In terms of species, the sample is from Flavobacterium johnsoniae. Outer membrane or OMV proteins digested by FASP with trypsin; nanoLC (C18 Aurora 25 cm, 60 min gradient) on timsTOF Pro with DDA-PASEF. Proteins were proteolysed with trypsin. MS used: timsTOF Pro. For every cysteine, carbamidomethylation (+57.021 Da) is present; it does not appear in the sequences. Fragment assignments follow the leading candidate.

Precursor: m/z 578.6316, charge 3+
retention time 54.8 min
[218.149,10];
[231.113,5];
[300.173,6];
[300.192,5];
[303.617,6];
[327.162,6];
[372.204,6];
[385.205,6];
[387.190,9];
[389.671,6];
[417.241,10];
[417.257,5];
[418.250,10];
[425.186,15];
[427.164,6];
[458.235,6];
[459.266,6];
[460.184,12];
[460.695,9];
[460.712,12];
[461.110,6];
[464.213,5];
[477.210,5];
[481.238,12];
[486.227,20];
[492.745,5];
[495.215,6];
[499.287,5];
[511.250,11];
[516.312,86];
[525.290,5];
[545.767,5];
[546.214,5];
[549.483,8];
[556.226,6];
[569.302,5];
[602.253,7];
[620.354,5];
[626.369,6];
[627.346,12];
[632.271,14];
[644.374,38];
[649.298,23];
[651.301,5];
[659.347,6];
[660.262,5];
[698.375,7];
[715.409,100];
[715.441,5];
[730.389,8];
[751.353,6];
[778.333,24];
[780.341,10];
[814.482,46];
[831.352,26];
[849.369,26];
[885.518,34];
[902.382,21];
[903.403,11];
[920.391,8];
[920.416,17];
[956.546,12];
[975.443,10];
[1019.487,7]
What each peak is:
y2 218.149
y4 417.241
y5 516.312
y6 644.374
y7 715.409
y8 814.482
y9 885.518
y10 956.546
b5 486.227
b6 649.298
b7 778.333
b8 849.369
b9 920.416
b10 1019.487
y5-17 499.287
y6-17 627.346
y7-17 698.375
b6-17 632.271
b8-18 831.352
a5 458.235
int(QANY) 477.210
Peptide call: TAQANYEAAVAQVAQAK - 0.99
Modified residues: none
Elemental formula: C74H120N22O26
Monoisotopic mass: 1732.8744 Da
Bond coverage: 10 of 16
Neutral mass: 1732.873 Da